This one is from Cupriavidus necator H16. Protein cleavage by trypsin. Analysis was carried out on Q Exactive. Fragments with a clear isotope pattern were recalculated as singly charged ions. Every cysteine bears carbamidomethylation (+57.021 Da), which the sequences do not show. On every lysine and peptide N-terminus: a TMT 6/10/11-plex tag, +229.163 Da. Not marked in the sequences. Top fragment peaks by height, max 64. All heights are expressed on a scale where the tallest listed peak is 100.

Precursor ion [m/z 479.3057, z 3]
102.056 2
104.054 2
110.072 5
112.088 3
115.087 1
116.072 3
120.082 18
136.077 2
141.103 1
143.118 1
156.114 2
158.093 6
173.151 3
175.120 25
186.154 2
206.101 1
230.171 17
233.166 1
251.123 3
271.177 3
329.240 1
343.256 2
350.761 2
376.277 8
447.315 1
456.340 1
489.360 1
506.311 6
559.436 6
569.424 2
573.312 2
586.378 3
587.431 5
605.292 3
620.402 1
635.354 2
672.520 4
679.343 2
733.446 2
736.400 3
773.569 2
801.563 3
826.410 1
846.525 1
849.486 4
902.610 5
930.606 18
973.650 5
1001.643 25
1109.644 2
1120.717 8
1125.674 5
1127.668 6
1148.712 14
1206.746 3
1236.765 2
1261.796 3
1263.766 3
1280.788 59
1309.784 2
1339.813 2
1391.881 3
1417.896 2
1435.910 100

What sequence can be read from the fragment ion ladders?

The precursor at m/z 479.3057 with charge 3+ has a neutral mass of 1434.895 Da.

y series, C-terminal end first, starting from the mass of water plus a proton (19.018):
y1 175.120: +156.102 = R
y ion 506.311: +331.191 = a gap of unknown composition
y ion 635.354: +129.043 = E
y ion 736.400: +101.046 = T
y ion 849.486: +113.086 = L/I
Intact peptide (MH+) less the final y ion: 586.42 = K(+229.16) with the terminal +229.16

Stepping through the b ions from the N-terminus, beginning from a proton (1.007):
b1 587.431: +586.424 = K(+229.16) with the terminal +229.16
b3 801.563: +214.132 = a gap (could be L/I + T, in either order)
b4 930.606: +129.043 = E
b5 1001.643: +71.037 = A
b6 1148.712: +147.069 = F
b7 1261.796: +113.084 = L/I
From the final b ion to the whole peptide (MH+ minus water): 156.10 = R

Answer: the peptide is KLTEAFLR, with calculated mass 1434.896 Da. The ladders do not distinguish L from I.

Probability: 99%
Peaks accounted for: 1435.910: p | 1001.643: b5 | 175.120: y1 | 120.082: F immonium | 930.606: b4 | 230.171: whole tag | 1148.712: b6 | 1120.717: a6 | 158.093: y1-NH3 | 559.436: a1 | 506.311: y4 | 973.650: a5 | 587.431: b1 | 902.610: a4 | 672.520: a2 | 849.486: y7 | 112.088: R-NH3 immonium | 271.177: y2-NH3 | 801.563: b3 | 736.400: y6 | 1261.796: b7 | 635.354: y5 | 773.569: a3 | 350.761: b2(2+) | 102.056: E immonium